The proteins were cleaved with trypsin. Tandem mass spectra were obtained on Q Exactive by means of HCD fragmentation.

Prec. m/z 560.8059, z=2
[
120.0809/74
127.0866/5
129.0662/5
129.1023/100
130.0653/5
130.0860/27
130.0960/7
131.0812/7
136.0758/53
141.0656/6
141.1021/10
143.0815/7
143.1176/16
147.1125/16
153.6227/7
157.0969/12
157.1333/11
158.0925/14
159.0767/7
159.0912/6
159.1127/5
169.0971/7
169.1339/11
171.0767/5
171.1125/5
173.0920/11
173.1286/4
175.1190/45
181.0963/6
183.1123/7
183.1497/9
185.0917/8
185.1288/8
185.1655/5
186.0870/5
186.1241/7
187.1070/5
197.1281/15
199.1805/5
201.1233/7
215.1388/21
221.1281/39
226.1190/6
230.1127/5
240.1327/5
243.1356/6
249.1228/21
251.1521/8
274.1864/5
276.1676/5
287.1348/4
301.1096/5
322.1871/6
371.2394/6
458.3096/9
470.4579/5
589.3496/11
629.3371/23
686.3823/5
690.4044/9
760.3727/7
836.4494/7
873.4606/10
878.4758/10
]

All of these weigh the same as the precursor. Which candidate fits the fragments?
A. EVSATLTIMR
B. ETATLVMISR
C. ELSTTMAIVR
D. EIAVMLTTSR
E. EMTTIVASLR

The answer is C, ELSTTMAIVR.

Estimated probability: 0.99
Fragment assignments: y1-NH3 = 158.09, y1 = 175.12, a2 = 215.14, b2 = 243.14, y2 = 274.19, y4 = 458.31, y5 = 589.35, y6 = 690.40, y8 = 878.48